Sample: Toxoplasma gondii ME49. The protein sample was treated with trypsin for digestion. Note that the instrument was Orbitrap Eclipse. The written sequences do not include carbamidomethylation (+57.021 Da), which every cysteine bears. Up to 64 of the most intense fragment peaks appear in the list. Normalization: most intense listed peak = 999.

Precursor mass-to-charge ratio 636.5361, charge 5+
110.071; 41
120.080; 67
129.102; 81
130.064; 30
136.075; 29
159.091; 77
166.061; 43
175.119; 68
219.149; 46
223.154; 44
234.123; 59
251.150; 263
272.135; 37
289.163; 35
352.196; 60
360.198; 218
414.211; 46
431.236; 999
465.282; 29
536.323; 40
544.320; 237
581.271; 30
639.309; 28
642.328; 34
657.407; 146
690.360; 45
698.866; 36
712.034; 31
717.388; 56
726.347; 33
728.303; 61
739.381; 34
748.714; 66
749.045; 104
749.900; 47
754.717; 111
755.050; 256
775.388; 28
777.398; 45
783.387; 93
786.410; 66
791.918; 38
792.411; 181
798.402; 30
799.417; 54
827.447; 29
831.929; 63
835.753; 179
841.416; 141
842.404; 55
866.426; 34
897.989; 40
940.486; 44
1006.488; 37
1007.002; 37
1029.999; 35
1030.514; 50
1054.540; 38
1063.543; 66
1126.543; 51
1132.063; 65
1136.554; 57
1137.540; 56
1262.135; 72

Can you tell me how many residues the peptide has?
Length: 28 residues.

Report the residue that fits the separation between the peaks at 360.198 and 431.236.
The interval measures 71.038 and matches alanine (A), residue mass 71.037.

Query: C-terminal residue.
R = arginine.

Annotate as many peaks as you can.
110.071 imm(H) | 120.080 imm(F) | 159.091 imm(W) | 175.119 y1 | 223.154 a2 | 251.150 b2 | 272.135 y2-NH3 | 289.163 y2 | 352.196 b3 | 360.198 y3 | 414.211 y4-NH3 | 431.236 y4 | 465.282 b4 | 536.323 b5 | 544.320 y5 | 642.328 b11^2 | 657.407 y6 | 690.360 b12-NH3^2 | 698.866 b12^2 | 754.717 b20^3 | 755.050 b20^3 M+1 | 783.387 b13-NH3^2 | 791.918 b13^2 | 792.411 b21^3 | 798.402 b7 | 841.416 b22^3 | 897.989 b15^2 | 940.486 b25^3 | 1137.540 b10-H2O

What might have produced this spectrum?
LHTLAFDENNKLWVLGSHGELM[Oxidation]LLAANR (0.99)

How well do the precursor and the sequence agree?
The m/z should be 636.5351 in theory, so the error is +1.5 ppm.